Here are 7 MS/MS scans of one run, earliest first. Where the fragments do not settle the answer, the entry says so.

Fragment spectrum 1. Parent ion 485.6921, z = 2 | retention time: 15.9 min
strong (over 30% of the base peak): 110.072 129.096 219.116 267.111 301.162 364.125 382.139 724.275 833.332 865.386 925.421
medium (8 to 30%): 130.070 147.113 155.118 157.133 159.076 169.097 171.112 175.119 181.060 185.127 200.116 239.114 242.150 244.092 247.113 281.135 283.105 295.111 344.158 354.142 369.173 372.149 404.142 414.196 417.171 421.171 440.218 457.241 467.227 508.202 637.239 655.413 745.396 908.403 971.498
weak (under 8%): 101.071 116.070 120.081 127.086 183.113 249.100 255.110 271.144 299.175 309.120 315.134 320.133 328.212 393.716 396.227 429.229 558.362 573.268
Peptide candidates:
1. M[Oxidation]VSESPC[Methylthio]R (confidence 99%)
PTMs: oxidation on M1 and methylthio (MMTS) blocking on C7 | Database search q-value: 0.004 | Protein: Riboflavin-binding protein (EOD39_5494, A0A444UDU9)
Fragment annotation: 175.119: y1, 421.171: y3, 508.202: y4, 637.239: y5, 724.275: y6, 247.113: b2, 404.142: y3-NH3, 183.113: b2-CH4SO, 219.116: a2

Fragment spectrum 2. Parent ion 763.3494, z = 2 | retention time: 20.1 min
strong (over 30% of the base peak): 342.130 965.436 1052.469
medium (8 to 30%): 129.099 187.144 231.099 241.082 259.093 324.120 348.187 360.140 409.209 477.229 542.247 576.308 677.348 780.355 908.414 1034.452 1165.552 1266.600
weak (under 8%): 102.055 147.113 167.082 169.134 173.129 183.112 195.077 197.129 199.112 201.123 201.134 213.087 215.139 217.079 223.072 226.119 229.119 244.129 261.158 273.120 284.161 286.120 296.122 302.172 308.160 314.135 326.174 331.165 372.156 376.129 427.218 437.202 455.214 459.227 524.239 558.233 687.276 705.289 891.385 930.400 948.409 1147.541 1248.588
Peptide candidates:
1. TEELSGADGEGKGM[Oxidation]K isolated at M+1 (confidence 90%)
PTMs: oxidation on M14 | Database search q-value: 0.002 | Protein: Neuroblast differentiation-associated protein AHNAK (EOD39_0926, A0A444UJE3)
Fragment annotation: 147.113: y1, 908.414: y9, 965.436: y10, 1052.469: y11, 1165.552: y12, 231.099: b2, 360.140: b3, 891.385: y9-NH3, 948.409: y10-NH3, 1034.452: y11-H2O, 1147.541: y12-H2O, 213.087: b2-H2O, 342.130: b3-H2O, 455.214: b4-H2O, 542.247: b5-H2O, 173.129: LS-CO internal, 183.112: LS-H2O internal, 201.123: LS internal, 241.082: EE-H2O internal, 259.093: EE internal, 102.055: E immonium

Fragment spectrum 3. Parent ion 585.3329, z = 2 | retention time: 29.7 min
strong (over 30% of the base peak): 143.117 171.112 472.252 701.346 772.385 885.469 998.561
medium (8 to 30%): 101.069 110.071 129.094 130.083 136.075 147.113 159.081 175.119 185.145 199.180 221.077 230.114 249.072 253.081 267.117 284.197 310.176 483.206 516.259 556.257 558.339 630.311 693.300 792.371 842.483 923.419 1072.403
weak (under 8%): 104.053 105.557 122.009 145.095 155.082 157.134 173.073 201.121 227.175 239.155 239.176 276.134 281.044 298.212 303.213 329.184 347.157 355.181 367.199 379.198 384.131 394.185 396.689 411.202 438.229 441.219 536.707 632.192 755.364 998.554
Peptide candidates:
1. AVILAANHFGR isolated at M+1 (confidence 99%)
PTMs: none | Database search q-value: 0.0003 | Protein: NAD(P) transhydrogenase, mitochondrial (NNT, A0AAD8GIE0)
Fragment annotation: 175.119: y1, 630.311: y5, 701.346: y6, 772.385: y7, 885.469: y8, 998.554: y9, 171.112: b2, 284.197: b3, 755.364: y7-NH3, 143.117: a2, 199.180: IL-CO internal, 227.175: IL internal, 298.212: ILA internal, 394.185: AANH internal, 110.071: H immonium

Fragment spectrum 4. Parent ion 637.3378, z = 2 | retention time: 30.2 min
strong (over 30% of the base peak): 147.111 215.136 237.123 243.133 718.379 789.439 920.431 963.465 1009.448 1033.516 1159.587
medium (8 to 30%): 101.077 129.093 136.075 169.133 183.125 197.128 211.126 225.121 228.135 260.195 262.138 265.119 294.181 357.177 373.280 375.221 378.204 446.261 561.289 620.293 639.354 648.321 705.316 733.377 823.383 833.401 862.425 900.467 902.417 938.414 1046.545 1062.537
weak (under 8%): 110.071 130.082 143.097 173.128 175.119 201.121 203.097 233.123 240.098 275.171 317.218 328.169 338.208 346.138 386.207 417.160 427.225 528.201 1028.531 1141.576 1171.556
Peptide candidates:
1. IPVTELTDEQK isolated at M+1 (confidence 90%)
PTMs: none | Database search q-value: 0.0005
Fragment annotation: 147.111: y1, 275.171: y2, 620.293: y5, 733.377: y6, 862.425: y7, 963.465: y8, 1062.537: y9, 1159.587: y10, 386.207: y3-H2O, 1141.576: y10-H2O

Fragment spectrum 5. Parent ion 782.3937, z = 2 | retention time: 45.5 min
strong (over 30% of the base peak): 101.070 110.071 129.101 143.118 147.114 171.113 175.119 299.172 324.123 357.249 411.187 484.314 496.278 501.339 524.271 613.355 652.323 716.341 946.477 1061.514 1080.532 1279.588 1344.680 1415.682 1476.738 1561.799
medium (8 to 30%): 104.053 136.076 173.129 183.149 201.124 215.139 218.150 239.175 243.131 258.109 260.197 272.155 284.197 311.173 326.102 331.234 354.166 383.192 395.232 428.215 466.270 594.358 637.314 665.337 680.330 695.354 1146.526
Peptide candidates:
1. AVISMDSNEDGILAK isolated at M+1 (confidence 99%)
PTMs: none | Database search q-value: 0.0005
Fragment annotation: 147.114: y1, 218.150: y2, 331.234: y3, 501.339: y5, 946.477: y9, 1061.514: y10, 1279.588: y12, 171.113: b2, 284.197: b3, 129.101: y1-H2O, 201.124: y2-NH3, 484.314: y5-NH3, 143.118: a2, 104.053: M immonium

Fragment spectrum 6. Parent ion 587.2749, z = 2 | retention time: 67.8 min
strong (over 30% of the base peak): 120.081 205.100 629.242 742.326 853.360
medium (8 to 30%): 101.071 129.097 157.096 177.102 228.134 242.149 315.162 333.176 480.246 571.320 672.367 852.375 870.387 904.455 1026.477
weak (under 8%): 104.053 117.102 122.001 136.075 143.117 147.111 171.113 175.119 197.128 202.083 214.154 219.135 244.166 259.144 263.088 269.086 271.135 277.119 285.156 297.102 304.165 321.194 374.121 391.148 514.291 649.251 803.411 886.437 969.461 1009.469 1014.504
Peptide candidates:
1. FGVQLC[Methylthio]FEGK (confidence 99%)
PTMs: methylthio (MMTS) blocking on C6 | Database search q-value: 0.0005 | Protein: Vitellogenin (EOD39_12989, A0A662YPP2)
Fragment annotation: 147.111: y1, 333.176: y3, 480.246: y4, 629.242: y5, 742.326: y6, 870.387: y7, 969.461: y8, 1026.477: y9, 205.100: b2, 304.165: b3, 315.162: y3-H2O, 852.375: y7-H2O, 853.360: y7-NH3, 177.102: a2, 157.096: GV internal, 214.154: QL-CO internal, 228.134: VQ internal, 242.149: QL internal, 263.088: LC[Methylthio] internal, 277.119: FE internal, 285.156: GVQ internal, 391.148: QLC[Methylthio] internal, 101.071: Q immonium, 120.081: F immonium

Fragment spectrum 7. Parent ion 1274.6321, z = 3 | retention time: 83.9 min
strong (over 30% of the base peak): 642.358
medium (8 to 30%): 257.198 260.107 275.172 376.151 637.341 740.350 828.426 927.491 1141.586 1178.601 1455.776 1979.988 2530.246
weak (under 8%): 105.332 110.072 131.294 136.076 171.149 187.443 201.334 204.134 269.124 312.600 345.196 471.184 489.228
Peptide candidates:
1. YYKPGMPFDVMVVVVNPDGSPASNIDVVADPGNVAGK isolated at M+3 (confidence 55%)
2. anything else (confidence 45%)
Fragment annotation: 204.134: y2, 275.172: y3, 642.358: y7, 828.426: y9, 927.491: y10, 1141.586: y12, 1979.988: y21, 740.350: b6, 269.124: PGN internal, 136.076: Y immonium

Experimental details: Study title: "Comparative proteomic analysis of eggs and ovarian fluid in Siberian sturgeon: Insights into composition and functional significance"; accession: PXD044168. The sample was obtained from Acipenser baerii. The enzyme used for digestion was trypsin. Acquisition was done on Orbitrap Exploris 480.